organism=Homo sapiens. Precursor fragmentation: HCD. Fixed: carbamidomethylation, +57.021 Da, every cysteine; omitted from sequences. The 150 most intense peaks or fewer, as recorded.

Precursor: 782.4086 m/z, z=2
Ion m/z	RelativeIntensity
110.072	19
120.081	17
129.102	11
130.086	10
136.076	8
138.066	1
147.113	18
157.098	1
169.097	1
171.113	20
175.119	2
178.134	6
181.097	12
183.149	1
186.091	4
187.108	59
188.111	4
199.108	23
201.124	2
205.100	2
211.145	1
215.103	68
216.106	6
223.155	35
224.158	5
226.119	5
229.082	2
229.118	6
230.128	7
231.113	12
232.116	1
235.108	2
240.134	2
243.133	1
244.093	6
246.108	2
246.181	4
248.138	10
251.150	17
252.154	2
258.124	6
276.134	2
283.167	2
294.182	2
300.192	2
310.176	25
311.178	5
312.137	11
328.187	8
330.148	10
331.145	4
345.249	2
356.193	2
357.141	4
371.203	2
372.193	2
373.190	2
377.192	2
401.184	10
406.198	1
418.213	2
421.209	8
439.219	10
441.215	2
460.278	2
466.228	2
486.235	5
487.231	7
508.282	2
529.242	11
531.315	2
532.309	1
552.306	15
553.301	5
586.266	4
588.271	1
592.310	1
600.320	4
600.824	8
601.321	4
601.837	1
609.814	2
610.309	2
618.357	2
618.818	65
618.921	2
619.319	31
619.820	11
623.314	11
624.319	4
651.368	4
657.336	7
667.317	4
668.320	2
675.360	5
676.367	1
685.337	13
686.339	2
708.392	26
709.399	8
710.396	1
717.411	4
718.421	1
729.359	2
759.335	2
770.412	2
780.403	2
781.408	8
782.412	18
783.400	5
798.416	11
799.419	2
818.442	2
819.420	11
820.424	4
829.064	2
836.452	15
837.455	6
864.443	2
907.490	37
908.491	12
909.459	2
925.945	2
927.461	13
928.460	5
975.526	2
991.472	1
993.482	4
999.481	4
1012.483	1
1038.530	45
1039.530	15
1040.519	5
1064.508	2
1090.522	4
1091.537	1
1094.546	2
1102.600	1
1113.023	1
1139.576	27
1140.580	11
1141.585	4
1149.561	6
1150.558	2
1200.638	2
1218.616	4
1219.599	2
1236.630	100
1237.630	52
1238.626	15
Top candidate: DVIPTMAQGVIEYK (99%)
Modifications: none; Elemental formula: C70H114N16O22S; Intensity explained: 69%; Protein match: [Pyruvate dehydrogenase (acetyl-transferring)] kinase isozyme 1, mitochondrial (PDK1, Q15118); Protein positions: 151-164; Species: Homo sapiens; Observed mass: 1562.803 Da
Ion assignments: y1-18 (129.10), y1-17 (130.09), imm(Y) (136.08), y1 (147.11), int. GV (157.10), int. PT-28 (171.11), int. PT-18 (181.10), int. IP-28 (183.15), a2 (187.11), a2+i (188.11), int. PT (199.11), int. IP (211.15), b2 (215.10), b2+i (216.11), int. IE (243.13), a3 (300.19), y2 (310.18), y2+i (311.18), int. PTM-18 (312.14), b3 (328.19), int. PTM (330.15), int. MAQ (331.15), int. AQGV (356.19), int. PTMA (401.18), int. IEY (406.20), y3-18 (421.21), y3 (439.22), b5-18 (508.28), int. PTMAQ (529.24), y4 (552.31), int. PTMAQG (586.27), y11-18^2 (609.81), y11-17^2 (610.31), y11^2 (618.82), y11^2+i (619.32), y11^2+2i (619.82), y5 (651.37), y12^2 (675.36), y6 (708.39), y6+i (709.40), parent^2 (782.41), y7-18 (818.44), y7-17 (819.42), y7-17+i (820.42), y7 (836.45), y7+i (837.46), y8 (907.49), y8+i (908.49), y9 (1038.53), y9+i (1039.53), y10 (1139.58), y10+i (1140.58), y10+2i (1141.59), y11-18 (1218.62), y11-17 (1219.60), y11 (1236.63), y11+i (1237.63), y11+2i (1238.63)